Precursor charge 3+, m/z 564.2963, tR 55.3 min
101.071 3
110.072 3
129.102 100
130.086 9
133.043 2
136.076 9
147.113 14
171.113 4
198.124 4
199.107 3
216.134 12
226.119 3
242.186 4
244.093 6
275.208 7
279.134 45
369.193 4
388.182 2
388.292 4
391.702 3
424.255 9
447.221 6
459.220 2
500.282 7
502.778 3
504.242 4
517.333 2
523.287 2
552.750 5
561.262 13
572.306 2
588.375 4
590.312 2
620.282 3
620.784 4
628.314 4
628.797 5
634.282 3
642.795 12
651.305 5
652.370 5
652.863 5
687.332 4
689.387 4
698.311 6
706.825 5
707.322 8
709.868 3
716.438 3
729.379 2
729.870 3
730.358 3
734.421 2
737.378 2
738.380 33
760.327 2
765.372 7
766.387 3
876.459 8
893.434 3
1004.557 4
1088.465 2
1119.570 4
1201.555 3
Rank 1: SKGDALDKC[+57.0215]QAELKK [99%]
PTMs: carbamidomethylation on C9 | Elemental formula: C70H123N21O25S | Precursor mass error: -2.9 ppm | Matched intensity: 53% | Cleavages seen: 13 of 14 | Protein: BAR/IMD domain-containing adapter protein 2 (BAIAP2, Q9UQB8) | Location: 129-143 | Neutral mass: 1689.867 Da | Order not shown by the fragments: S1-K2
Labelled peaks: y1-H2O at 129.102, y13^2+ at 738.380, y1 at 147.113, b2 at 216.134, y1-NH3 at 130.086, y7 at 876.459, y2 at 275.208, int GDA at 244.093, y5 at 588.375, b2-H2O at 198.124, y3 at 388.292, y9 at 1119.570, b7 at 687.332, y8 at 1004.557, immonium Q at 101.071, y13-NH3^2+ at 729.870, y8^2+ at 502.778, b2-NH3 at 199.107, y6 at 716.438, y12^2+ at 709.868, b6 at 572.306, b4 at 388.182, y13-H2O^2+ at 729.379, y4 at 517.333, b5 at 459.220, immonium C(cam) at 133.043

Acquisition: Source organism: Homo sapiens. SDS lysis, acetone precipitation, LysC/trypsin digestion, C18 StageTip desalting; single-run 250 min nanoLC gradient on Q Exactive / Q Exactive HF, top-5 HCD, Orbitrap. Enzymatic digestion was performed using trypsin. The method of fragmentation was HCD.